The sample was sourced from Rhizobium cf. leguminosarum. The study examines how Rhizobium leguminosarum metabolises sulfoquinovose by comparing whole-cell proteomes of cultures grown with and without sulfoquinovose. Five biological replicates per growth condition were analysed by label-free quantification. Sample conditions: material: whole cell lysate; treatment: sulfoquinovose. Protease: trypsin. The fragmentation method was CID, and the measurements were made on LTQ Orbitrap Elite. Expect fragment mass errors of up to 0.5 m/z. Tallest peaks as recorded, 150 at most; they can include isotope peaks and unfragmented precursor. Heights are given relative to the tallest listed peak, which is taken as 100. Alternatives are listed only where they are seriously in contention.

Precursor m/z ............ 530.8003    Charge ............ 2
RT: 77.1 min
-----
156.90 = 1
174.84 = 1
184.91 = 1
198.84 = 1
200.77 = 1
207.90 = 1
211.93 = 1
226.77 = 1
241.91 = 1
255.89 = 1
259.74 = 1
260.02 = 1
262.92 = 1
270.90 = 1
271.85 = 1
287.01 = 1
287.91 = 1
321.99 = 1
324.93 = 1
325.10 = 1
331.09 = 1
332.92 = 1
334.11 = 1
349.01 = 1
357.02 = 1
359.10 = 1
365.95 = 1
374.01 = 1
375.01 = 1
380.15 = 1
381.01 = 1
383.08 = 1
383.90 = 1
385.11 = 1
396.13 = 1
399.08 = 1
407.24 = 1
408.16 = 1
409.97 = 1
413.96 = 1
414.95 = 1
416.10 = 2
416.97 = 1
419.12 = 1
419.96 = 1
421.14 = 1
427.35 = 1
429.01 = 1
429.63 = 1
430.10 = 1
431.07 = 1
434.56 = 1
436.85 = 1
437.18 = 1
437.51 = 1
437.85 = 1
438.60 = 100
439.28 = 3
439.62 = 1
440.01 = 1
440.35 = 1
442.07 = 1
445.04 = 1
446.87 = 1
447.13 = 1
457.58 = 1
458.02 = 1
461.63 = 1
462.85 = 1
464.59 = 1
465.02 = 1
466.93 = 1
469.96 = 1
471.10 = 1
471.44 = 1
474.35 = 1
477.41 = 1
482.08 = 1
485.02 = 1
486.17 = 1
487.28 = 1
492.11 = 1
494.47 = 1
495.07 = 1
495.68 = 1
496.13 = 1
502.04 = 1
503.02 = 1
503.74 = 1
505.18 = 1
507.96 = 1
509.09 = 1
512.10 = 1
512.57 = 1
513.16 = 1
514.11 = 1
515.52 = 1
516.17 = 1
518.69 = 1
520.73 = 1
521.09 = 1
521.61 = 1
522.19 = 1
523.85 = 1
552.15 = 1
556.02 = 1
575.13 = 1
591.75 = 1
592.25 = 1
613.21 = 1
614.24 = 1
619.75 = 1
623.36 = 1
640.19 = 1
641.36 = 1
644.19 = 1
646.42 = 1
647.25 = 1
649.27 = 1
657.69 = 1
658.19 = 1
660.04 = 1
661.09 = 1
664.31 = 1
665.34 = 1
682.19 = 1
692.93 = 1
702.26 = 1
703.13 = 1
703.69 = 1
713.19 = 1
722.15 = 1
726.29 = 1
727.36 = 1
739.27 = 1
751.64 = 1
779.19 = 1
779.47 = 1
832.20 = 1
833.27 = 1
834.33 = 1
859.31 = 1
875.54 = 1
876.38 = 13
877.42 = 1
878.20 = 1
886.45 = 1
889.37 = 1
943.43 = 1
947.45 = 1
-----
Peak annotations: y7 = 876.38, y7++ = 438.60, y7 isotope = 877.42
Putative peptide: AIPNLMVFR
ID confidence: low, 40%
Measured neutral mass: 1059.586 Da